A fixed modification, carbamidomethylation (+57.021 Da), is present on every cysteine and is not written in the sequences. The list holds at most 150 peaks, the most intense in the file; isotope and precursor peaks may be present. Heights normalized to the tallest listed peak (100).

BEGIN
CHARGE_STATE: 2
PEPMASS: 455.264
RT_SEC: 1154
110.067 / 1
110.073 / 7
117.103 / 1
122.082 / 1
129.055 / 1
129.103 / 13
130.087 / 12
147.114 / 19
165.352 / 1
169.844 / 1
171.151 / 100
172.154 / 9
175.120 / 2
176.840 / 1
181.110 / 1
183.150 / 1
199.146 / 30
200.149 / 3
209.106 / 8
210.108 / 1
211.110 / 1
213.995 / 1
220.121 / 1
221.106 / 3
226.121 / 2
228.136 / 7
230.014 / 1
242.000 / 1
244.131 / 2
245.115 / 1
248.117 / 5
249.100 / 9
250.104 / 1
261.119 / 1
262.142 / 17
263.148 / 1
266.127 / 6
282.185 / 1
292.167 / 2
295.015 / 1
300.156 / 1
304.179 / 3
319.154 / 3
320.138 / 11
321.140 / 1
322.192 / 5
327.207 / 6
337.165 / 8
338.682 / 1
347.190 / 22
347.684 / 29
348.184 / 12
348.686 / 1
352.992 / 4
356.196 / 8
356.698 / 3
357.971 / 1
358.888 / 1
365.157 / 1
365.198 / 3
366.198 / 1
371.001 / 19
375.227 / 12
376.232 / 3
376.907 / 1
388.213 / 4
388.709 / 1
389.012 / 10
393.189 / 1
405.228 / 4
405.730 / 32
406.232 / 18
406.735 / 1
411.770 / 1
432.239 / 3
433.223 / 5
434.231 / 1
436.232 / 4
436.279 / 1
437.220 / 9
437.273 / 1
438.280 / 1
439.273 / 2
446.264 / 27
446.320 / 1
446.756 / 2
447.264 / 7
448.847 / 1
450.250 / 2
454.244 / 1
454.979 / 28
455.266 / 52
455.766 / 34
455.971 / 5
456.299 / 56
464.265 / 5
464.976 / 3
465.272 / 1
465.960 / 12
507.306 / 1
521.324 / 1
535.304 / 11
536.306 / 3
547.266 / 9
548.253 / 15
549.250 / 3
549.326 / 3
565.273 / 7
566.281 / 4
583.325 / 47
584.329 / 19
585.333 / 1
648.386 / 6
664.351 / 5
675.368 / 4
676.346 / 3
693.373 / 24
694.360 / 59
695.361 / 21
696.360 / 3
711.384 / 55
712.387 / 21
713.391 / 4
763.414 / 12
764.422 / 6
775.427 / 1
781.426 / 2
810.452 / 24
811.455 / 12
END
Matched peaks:
147.114,y1
262.142,y2
375.227,y3
446.264,y4
583.325,y5
292.167,y5^2
711.384,y6
356.196,y6^2
810.452,y7
405.730,y7^2
199.146,b2
327.207,b3
464.265,b4
535.304,b5
648.386,b6
763.414,b7
129.103,y1-H2O
130.087,y1-NH3
244.131,y2-H2O
245.115,y2-NH3
693.373,y6-H2O
694.360,y6-NH3
347.190,y6-H2O^2
347.684,y6-NH3^2
171.151,a2
507.306,a5
446.756,precursor-NH3^2
455.266,precursor^2
181.110,int(HA-CO)
209.106,int(HA)
228.136,int(VQ)
266.127,int(QH)
300.156,int(ALD)
322.192,int(HAL)
337.165,int(QHA)
365.198,int(VQH)
436.232,int(VQHA)
437.220,int(HALD)
450.250,int(QHAL)
110.073,imm. H
172.154,a2 M+1
200.149,b2 M+1
210.108,int(HA) M+1
263.148,y2 M+1
348.184,y6-NH3^2 M+1
348.686,y6-NH3^2 M+2
356.698,y6^2 M+1
366.198,int(VQH) M+1
376.232,y3 M+1
406.232,y7^2 M+1
406.735,y7^2 M+2
447.264,y4 M+1
455.766,precursor^2 M+1
465.272,b4 M+1
536.306,b5 M+1
584.329,y5 M+1
585.333,y5 M+2
695.361,y6-NH3 M+1
696.360,y6-NH3 M+2
712.387,y6 M+1
713.391,y6 M+2
764.422,b7 M+1
811.455,y7 M+1
Best match: VVQHALDK (firm, 99%)
Modifications: none | Elemental formula: C40H68N12O12 | Theoretical neutral mass: 908.5080 Da | Explained intensity: 75% | Cleavages seen: 7 of 7 | From protein: ATP-binding cassette sub-family B member 5 (ABCB5, Q2M3G0) | Position in protein: 1193-1200 | Taxon: Homo sapiens | Residues whose order the peaks leave open: none

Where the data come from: Sample organism: Homo sapiens. The peptides result from digestion with trypsin. Which fragmentation method? HCD.